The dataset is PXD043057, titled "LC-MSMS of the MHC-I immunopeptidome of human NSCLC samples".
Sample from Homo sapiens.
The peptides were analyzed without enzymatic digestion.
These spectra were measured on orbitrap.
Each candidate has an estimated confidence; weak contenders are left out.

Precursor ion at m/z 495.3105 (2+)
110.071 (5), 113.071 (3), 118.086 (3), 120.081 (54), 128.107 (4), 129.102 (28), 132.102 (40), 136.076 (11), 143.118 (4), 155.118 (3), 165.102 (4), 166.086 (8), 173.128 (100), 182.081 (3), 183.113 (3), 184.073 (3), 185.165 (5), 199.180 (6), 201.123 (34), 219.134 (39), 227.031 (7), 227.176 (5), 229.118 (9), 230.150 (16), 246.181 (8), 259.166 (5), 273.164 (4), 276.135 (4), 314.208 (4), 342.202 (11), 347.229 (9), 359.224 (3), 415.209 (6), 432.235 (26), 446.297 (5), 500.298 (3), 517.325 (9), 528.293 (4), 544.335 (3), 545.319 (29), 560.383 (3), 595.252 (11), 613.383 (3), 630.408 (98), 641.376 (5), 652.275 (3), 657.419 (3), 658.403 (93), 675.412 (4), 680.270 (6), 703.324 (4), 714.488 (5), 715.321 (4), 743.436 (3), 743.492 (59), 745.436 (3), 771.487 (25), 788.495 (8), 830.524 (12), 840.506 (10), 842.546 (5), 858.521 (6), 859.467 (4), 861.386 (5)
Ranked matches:
- FQRLLISL (confidence 99%)
Modified residues: none | Calculated monoisotopic mass: 988.6070 Da | Precursor mass error: -0.5 ppm | Matched intensity: 64% | Bonds covered: 7 of 7 | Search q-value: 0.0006 | From protein: Annexin A11 (ANXA11, P50995) | Measured neutral mass: 988.606 Da
Fragment ions:
110.071 5 ?
113.071 3 ?
118.086 3 ?
120.081 54 immonium F
128.107 4 ?
129.102 28 ?
132.102 40 y1
136.076 11 ?
143.118 4 ?
155.118 3 ?
165.102 4 ?
166.086 8 ?
173.128 100 ?
182.081 3 ?
183.113 3 ?
184.073 3 ?
185.165 5 ?
199.180 6 internal-LL-CO
201.123 34 y2-H2O
219.134 39 y2
227.031 7 ?
227.176 5 internal-LL
229.118 9 ?
230.150 16 ?
246.181 8 ?
259.166 5 ?
273.164 4 b4++
276.135 4 b2
314.208 4 y3-H2O
342.202 11 ?
347.229 9 ?
359.224 3 ?
415.209 6 b3-NH3
432.235 26 b3
446.297 5 ?
500.298 3 ?
517.325 9 a4
528.293 4 b4-NH3
544.335 3 ?
545.319 29 b4
560.383 3 ?
595.252 11 ?
613.383 3 ?
630.408 98 a5
641.376 5 b5-NH3
652.275 3 ?
657.419 3 ?
658.403 93 b5
675.412 4 ?
680.270 6 ?
703.324 4 ?
714.488 5 y6
715.321 4 ?
743.436 3 ?
743.492 59 a6
745.436 3 ?
771.487 25 b6
788.495 8 ?
830.524 12 a7
840.506 10 b7-H2O
842.546 5 y7
858.521 6 b7
859.467 4 ?
861.386 5 ?